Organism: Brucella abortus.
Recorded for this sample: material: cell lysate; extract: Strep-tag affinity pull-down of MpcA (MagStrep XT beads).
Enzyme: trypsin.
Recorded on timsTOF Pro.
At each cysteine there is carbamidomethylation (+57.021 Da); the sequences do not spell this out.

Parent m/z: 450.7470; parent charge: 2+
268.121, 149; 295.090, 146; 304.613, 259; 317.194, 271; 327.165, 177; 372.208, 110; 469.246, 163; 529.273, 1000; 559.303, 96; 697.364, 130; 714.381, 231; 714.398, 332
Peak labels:
317.194 → y3
529.273 → y5
697.364 → y7-NH3
714.381 → y7
ID: SVGKPDAAR
Confidence: fairly high, 90%
Alternatives: none close
Theoretical neutral mass: 899.4825 Da | Share of listed intensity explained: 53% | Source protein: UDP-N-acetylglucosamine--N-acetylmuramyl-(pentapeptide) pyrophosphoryl-undecaprenol N-acetylglucosamine transferase (murG, Q57C78) | Protein positions: 347-355 | Measured neutral mass: 899.479 Da